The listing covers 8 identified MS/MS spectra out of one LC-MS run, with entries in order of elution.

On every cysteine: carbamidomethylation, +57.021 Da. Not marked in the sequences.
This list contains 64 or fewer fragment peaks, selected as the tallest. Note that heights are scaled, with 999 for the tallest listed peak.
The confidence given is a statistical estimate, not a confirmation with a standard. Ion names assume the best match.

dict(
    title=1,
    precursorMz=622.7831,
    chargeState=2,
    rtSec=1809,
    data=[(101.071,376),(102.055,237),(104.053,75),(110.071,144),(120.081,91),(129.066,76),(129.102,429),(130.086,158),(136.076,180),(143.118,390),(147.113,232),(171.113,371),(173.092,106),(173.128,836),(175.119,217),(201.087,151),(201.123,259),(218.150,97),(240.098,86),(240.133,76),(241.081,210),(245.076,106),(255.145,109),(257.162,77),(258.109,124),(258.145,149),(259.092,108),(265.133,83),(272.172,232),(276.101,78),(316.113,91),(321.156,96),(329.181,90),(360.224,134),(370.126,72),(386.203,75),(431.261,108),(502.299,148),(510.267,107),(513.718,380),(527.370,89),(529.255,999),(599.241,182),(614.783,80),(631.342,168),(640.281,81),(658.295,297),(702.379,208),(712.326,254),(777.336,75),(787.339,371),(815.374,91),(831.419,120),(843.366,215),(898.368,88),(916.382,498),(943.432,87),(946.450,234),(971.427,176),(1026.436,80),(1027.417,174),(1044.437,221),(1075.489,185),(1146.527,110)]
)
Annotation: 175.119 -> y1 +R, 272.172 -> y2 +P, 529.255 -> y4 +PC, 658.295 -> y5 +E, 787.339 -> y6 +E, 916.382 -> y7 +E, 1044.437 -> y8 +Q, 201.123 -> b2 +SL, 329.181 -> b3 +Q, 255.145 -> y2-NH3, 640.281 -> y5-H2O, 898.368 -> y7-H2O, 1026.436 -> y8-H2O, 1027.417 -> y8-NH3, 513.718 -> y8-H2O++, 173.128 -> a2, 240.098 -> int. QE-H2O, 241.081 -> int. EE-H2O, 258.109 -> int. QE, 259.092 -> int. EE, 101.071 -> imm(Q), 102.055 -> imm(E)
Sequence: SLQEEEPCPR
Probability correct: 99%
Backbone bonds with an ion: 7 of 9; Species: Homo sapiens

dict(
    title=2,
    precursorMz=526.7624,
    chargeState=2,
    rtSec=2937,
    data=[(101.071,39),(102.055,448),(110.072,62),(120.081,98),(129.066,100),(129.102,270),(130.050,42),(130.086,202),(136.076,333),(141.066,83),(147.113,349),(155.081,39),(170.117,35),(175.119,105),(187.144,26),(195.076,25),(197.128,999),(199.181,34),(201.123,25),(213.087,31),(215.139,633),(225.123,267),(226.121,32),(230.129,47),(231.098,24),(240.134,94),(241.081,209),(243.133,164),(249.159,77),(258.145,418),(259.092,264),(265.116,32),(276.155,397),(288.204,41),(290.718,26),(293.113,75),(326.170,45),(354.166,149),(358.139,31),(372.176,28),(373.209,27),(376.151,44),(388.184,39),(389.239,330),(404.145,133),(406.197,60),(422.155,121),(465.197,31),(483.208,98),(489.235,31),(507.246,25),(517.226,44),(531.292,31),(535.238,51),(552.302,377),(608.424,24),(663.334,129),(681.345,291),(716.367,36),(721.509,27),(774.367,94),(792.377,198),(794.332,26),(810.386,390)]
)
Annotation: 147.113 -> y1 +K, 276.155 -> y2 +E, 389.239 -> y3 +L, 552.302 -> y4 +Y, 681.345 -> y5 +E, 810.386 -> y6 +E, 243.133 -> b2 +EL, 372.176 -> b3 +E, 129.102 -> y1-H2O, 130.086 -> y1-NH3, 258.145 -> y2-H2O, 663.334 -> y5-H2O, 792.377 -> y6-H2O, 225.123 -> b2-H2O, 354.166 -> b3-H2O, 483.208 -> b4-H2O, 102.055 -> a1, 215.139 -> a2, 231.098 -> int. EE-CO, 241.081 -> int. EE-H2O, 259.092 -> int. EE, 265.116 -> int. EY-CO, 293.113 -> int. EY, 388.184 -> int. EYL-H2O, 404.145 -> int. EEY-H2O, 406.197 -> int. EYL, 422.155 -> int. EEY, 535.238 -> int. LEEY, 136.076 -> imm(Y)
Sequence: ELEEYLEK
Probability correct: 99%
Backbone bonds with an ion: 6 of 7; Species: Homo sapiens

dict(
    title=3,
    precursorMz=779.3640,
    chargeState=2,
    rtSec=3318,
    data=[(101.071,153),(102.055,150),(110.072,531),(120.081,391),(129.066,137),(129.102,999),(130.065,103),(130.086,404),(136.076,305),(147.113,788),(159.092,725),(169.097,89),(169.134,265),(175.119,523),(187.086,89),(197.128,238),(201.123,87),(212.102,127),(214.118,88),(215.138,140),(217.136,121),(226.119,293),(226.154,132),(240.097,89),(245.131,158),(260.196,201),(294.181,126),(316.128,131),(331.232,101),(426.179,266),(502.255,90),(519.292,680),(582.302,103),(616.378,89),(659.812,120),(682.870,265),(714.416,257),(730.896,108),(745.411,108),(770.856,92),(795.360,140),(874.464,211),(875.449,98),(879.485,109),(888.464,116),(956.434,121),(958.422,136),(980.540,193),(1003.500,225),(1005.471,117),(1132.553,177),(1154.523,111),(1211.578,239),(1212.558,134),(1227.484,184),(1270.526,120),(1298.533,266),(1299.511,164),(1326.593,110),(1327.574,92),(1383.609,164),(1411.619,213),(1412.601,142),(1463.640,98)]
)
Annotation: 147.113 -> y1 +K, 260.196 -> y2 +L, 331.232 -> y3 +A, 616.378 -> y5 +RE, 745.411 -> y6 +E, 874.464 -> y7 +E, 1003.500 -> y8 +E, 502.255 -> y8++, 1132.553 -> y9 +E, 659.812 -> y10++ +W, 240.097 -> b2 +(pyro)-QQ, 426.179 -> b3 +W, 1227.484 -> b9, 1298.533 -> b10 +A, 1411.619 -> b11 +L, 129.102 -> y1-H2O, 130.086 -> y1-NH3, 212.102 -> a2, 1270.526 -> a10, 1383.609 -> a11, 770.856 -> parent-NH3++, 101.071 -> imm(Q), 102.055 -> imm(E), 159.092 -> imm(W)
Sequence: (pyro)-QQWEEEEREALK
Probability correct: 99%
Backbone bonds with an ion: 9 of 11; Species: Homo sapiens

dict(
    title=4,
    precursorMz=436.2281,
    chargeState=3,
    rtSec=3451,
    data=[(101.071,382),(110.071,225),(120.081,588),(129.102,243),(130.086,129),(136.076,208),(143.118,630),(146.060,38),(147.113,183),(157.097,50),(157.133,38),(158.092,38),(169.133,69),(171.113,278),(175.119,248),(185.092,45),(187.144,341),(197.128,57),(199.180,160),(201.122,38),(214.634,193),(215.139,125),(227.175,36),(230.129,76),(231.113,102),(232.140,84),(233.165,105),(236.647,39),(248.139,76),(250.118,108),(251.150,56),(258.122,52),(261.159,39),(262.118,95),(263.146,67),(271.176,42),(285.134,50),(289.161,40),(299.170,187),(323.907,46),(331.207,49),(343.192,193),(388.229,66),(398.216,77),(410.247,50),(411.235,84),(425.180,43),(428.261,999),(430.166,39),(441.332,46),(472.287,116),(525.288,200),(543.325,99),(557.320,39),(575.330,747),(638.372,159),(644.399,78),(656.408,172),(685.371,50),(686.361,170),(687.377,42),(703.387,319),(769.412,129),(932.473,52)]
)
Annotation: 175.119 -> y1 +R, 289.161 -> y2 +N, 388.229 -> y3 +V, 525.288 -> y4 +H, 263.146 -> y4++, 638.372 -> y5 +I, 769.412 -> y6 +M, 932.473 -> y7 +Y, 261.159 -> b2 +IF, 158.092 -> y1-NH3, 233.165 -> a2, 425.180 -> int. FNY, 110.071 -> imm(H), 120.081 -> imm(F), 136.076 -> imm(Y)
Sequence: IFNYMIHVNR
Probability correct: 99%
Backbone bonds with an ion: 8 of 9; Species: Homo sapiens

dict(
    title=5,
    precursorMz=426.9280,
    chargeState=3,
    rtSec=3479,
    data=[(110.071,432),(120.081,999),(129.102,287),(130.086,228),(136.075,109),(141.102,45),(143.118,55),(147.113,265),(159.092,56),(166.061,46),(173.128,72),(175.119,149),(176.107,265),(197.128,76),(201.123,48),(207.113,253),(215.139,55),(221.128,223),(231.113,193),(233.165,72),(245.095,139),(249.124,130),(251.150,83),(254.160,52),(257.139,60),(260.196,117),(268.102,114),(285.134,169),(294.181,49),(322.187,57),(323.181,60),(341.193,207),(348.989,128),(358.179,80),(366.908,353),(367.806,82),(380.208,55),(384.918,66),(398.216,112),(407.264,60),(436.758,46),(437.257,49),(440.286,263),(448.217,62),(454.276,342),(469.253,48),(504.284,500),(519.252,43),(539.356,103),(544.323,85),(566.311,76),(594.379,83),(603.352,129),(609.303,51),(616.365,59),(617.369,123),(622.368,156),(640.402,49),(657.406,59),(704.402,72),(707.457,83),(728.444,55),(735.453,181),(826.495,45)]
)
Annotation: 147.113 -> y1 +K, 260.196 -> y2 +I, 407.264 -> y3 +F, 544.323 -> y4 +H, 657.406 -> y5 +L, 728.444 -> y6 +A, 254.160 -> b2 +RP, 341.193 -> b3 +S, 454.276 -> b4 +L, 622.368 -> b6 +PA, 735.453 -> b7 +L, 436.758 -> b8++ +H, 129.102 -> y1-H2O, 130.086 -> y1-NH3, 323.181 -> b3-H2O, 707.457 -> a7, 322.187 -> int. ALH, 398.216 -> int. LHF, 469.253 -> int. ALHF, 566.311 -> int. PALHF, 110.071 -> imm(H), 120.081 -> imm(F), 437.257 -> b8++ iso1
Sequence: RPSLPALHFIK
Probability correct: 99%
Backbone bonds with an ion: 9 of 10; Species: Homo sapiens

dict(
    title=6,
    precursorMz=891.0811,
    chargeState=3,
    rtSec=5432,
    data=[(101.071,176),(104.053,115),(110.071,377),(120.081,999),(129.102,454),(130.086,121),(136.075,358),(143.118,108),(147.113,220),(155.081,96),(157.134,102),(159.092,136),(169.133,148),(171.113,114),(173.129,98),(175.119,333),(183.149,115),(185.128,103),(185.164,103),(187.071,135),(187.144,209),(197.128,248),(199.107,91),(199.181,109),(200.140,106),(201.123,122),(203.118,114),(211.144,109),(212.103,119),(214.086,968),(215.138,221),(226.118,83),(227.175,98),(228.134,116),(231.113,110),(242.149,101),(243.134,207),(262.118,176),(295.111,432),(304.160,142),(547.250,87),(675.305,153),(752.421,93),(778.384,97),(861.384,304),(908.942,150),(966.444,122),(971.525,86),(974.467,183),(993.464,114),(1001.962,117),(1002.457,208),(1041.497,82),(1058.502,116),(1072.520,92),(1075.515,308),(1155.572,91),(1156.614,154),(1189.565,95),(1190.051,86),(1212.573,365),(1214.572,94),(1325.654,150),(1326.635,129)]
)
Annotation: 175.119 -> y1 +R, 304.160 -> y2 +E, 547.250 -> y4 +NE, 675.305 -> y5 +Q, 861.384 -> y6 +W, 974.467 -> y7 +L, 1075.515 -> y8 +T, 1212.573 -> y9 +H, 1325.654 -> y10 +L, 778.384 -> y12++ +TE, 908.942 -> y15++ +GGF, 966.444 -> y16++ +D, 1001.962 -> y17++ +A, 1058.502 -> y18++ +I, 295.111 -> b2 +FM(ox), 993.464 -> y17-NH3++, 231.113 -> b2-CH4SO, 157.134 -> int. IA-CO, 185.128 -> int. IA, 187.071 -> int. AD, 187.144 -> int. TL-CO, 197.128 -> int. TL-H2O, 200.140 -> int. NI-CO, 215.138 -> int. TL, 228.134 -> int. NI, 243.134 -> int. EL, 262.118 -> int. FN, 101.071 -> imm(Q), 104.053 -> imm(M), 110.071 -> imm(H), 120.081 -> imm(F), 159.092 -> imm(W), 1002.457 -> y17++ iso1
Sequence: FM(ox)FNIADGGFTELHTLWQNEER
Probability correct: 99%
Backbone bonds with an ion: 15 of 21

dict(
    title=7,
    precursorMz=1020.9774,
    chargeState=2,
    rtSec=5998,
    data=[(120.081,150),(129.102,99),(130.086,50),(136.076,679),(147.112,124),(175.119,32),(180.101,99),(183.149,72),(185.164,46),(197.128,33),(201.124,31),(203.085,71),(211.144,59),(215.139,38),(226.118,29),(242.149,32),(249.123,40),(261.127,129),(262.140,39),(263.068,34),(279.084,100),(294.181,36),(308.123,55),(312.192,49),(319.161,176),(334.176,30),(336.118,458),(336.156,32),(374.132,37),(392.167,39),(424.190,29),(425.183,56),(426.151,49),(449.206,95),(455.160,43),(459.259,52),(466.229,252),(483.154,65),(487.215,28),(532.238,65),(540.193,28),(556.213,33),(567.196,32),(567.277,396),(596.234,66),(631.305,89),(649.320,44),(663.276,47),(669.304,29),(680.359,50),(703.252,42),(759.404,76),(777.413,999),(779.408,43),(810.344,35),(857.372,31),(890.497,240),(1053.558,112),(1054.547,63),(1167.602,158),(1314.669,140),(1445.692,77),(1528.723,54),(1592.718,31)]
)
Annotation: 147.112 -> y1 +K, 262.140 -> y2 +D, 319.161 -> y3 +G, 466.229 -> y4 +F, 567.277 -> y5 +T, 680.359 -> y6 +I, 777.413 -> y7 +P, 890.497 -> y8 +L, 1053.558 -> y9 +Y, 1167.602 -> y10 +N, 1314.669 -> y11 +F, 336.118 -> b3 +DGY, 449.206 -> b4 +I, 596.234 -> b5 +M(ox), 129.102 -> y1-H2O, 130.086 -> y1-NH3, 759.404 -> y7-H2O, 649.320 -> y11-NH3++, 532.238 -> b5-CH4SO, 663.276 -> b6-CH4SO, 810.344 -> b7-CH4SO, 308.123 -> a3, 183.149 -> int. LP-CO, 197.128 -> int. IT-H2O, 211.144 -> int. LP, 215.139 -> int. IT, 249.123 -> int. TF, 261.127 -> int. IM(ox), 279.084 -> int. M(ox)M, 294.181 -> int. PIT-H2O, 312.192 -> int. PIT, 334.176 -> int. GYI, 392.167 -> int. IM(ox)M, 424.190 -> int. YIM(ox), 425.183 -> int. FNY, 426.151 -> int. M(ox)MF, 459.259 -> int. PITF, 540.193 -> int. M(ox)MFN, 631.305 -> int. PITFGD, 120.081 -> imm(F), 136.076 -> imm(Y)
Sequence: DGYIM(ox)MFNYLPITFGDK
Probability correct: 98%
Backbone bonds with an ion: 14 of 16; Species: Homo sapiens

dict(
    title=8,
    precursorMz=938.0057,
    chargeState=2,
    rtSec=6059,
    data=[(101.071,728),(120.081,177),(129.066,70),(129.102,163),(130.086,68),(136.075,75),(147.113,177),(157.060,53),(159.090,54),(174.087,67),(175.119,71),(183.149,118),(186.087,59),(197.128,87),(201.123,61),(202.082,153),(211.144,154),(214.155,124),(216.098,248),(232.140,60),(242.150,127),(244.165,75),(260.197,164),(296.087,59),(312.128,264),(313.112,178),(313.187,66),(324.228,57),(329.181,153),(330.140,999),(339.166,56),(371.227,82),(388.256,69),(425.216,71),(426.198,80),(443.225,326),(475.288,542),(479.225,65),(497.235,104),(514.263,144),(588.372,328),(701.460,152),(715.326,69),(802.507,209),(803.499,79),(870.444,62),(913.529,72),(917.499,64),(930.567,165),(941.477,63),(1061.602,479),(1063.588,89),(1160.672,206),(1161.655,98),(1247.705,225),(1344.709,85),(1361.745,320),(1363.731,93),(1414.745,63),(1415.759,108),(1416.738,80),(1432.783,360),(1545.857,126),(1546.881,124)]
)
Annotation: 147.113 -> y1 +K, 260.197 -> y2 +L, 388.256 -> y3 +Q, 475.288 -> y4 +S, 588.372 -> y5 +L, 701.460 -> y6 +L, 802.507 -> y7 +T, 930.567 -> y8 +Q, 1061.602 -> y9 +M, 1160.672 -> y10 +V, 1247.705 -> y11 +S, 1361.745 -> y12 +N, 1432.783 -> y13 +A, 1545.857 -> y14 +L, 202.082 -> b2 +NS, 330.140 -> b3 +Q, 443.225 -> b4 +L, 514.263 -> b5 +A, 129.102 -> y1-H2O, 130.086 -> y1-NH3, 371.227 -> y3-NH3, 913.529 -> y8-NH3, 1344.709 -> y12-NH3, 1415.759 -> y13-NH3, 312.128 -> b3-H2O, 313.112 -> b3-NH3, 425.216 -> b4-H2O, 426.198 -> b4-NH3, 497.235 -> b5-NH3, 174.087 -> a2, 186.087 -> int. AN, 201.123 -> int. LS, 214.155 -> int. QL-CO, 216.098 -> int. SQ, 242.150 -> int. QL, 313.187 -> int. QLA, 329.181 -> int. SQL, 101.071 -> imm(Q)
Sequence: NSQLANSVMQTLLSQLK
Probability correct: 99%
Backbone bonds with an ion: 15 of 16; Species: Homo sapiens

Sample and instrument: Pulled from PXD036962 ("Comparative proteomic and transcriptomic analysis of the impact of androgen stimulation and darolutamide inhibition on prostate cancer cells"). The sample was taken from Homo sapiens. Experimental condition: strain: VCaP; material: prostate cancer cell line. For digestion, trypsin was used. Instrument used: Q Exactive Plus. Fragmentation used: HCD.